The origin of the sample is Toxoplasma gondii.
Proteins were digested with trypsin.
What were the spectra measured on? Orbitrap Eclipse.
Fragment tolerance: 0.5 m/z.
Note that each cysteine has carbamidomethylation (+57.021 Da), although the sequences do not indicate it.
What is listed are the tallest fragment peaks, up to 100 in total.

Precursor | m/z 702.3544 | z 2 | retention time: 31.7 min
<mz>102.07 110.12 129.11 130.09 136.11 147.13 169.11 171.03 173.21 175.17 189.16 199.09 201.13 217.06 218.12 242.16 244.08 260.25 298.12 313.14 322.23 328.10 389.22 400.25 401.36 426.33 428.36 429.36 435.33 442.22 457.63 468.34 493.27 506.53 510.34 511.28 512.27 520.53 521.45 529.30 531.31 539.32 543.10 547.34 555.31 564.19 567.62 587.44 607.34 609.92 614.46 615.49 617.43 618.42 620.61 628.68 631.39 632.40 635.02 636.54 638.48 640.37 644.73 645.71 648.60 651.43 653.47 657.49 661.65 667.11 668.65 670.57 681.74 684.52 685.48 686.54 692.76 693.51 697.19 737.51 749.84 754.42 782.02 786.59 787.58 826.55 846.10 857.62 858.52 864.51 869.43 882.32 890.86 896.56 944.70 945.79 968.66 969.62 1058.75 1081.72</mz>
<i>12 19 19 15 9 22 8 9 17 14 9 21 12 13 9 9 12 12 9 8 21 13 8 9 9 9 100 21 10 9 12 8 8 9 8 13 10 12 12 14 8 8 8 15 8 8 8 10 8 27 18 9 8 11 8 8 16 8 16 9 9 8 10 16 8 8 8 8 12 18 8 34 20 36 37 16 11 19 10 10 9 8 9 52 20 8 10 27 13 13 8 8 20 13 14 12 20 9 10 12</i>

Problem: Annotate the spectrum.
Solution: y1 = 147.13 | y2 = 260.25 | y4 = 428.36 | y6 = 614.46 | y7 = 685.48 | y8 = 786.59 | y9 = 857.62 | y10 = 944.70 | y11 = 1058.75 | b2 = 217.06 | b5 = 547.34 | b6 = 618.42 | y5-NH3 = 510.34 | b2-H2O = 199.09 | b3-H2O = 328.10 | b4-H2O = 442.22 | b5-H2O = 529.30 | a1 = 102.07 | a2 = 189.16 | precursor-H2O++ = 693.51 | y4 isotope = 429.36 | y6 isotope = 615.49 | y7 isotope = 686.54 | y8 isotope = 787.58 | y9 isotope = 858.52

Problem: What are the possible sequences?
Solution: ESENSATASVPAIK
Certainty: 99%
Runners-up: none